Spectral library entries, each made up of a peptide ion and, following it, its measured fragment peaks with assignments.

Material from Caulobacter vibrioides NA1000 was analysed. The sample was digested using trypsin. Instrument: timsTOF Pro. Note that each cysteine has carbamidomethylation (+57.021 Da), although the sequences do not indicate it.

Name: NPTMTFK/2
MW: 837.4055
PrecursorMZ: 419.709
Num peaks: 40
279.094 148
292.126 479
294.180 524 y2
296.640 90
298.528 91
303.115 85
312.135 119
315.148 96
316.133 170
322.189 88
334.139 154
340.127 234
349.176 157
354.061 88
362.708 187
372.632 113
377.222 154 y3-H2O
381.677 96
393.678 96
395.228 999 y3
402.683 429
425.255 107
451.165 155
465.184 264
483.202 116
493.178 192
511.190 101
526.272 363 y4
566.266 106
599.250 100
609.297 117
610.312 91
619.292 218
627.316 535 y5
637.296 329
639.302 105
674.285 119
707.314 102
724.369 550 y6
775.414 131
Confidence: 99%

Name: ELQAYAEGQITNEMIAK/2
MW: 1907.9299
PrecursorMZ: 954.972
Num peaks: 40
217.130 70
279.142 75
293.113 78
331.228 119 y3
341.179 161
353.176 89 b3-H2O
353.190 189
371.192 187 b3
407.200 110
424.219 517 b4-H2O
442.226 257 b4
462.265 82 y4
505.280 157
563.246 120
583.809 74
587.275 119 b5-H2O
587.295 101
591.319 148 y5
605.300 177 b5
629.292 65
648.340 80
658.309 326 b6-H2O
661.331 77
676.328 194 b6
705.367 116 y6
775.346 73
789.863 64
805.381 201 b7
806.410 219 y7
807.377 65
824.897 129 y15-H2O++
904.908 65
917.962 68
919.489 197 y8
1104.576 239 y10
1105.558 170
1304.647 162 y12
1907.962 999
1910.979 245
1912.888 244
Confidence: 99%

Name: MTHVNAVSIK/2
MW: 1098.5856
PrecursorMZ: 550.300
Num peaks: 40
285.152 75
308.117 70
334.131 119
347.229 139 y3
351.176 54 int. HVN
352.138 63 b3-H2O
370.154 251 b3
422.211 41 int. HVNA
442.234 37
453.252 61
467.259 54
469.219 109 b4
484.782 127 y9++
510.769 112
517.336 69 y5
521.280 49
521.288 43
523.261 38
541.293 150 parent-H2O++
583.268 82 b5
590.303 48
608.315 86
622.332 37
626.308 61 a6
631.378 410 y6
654.302 187 b6
708.342 41
730.443 346 y7
753.368 102 b7
804.369 45
805.361 37
822.393 162 b8-H2O
840.399 138 b8
842.405 48
867.504 827 y8
935.479 42 b9-H2O
950.538 54 y9-H2O
968.553 102 y9
1064.561 82
1099.592 999 parent
Confidence: 99%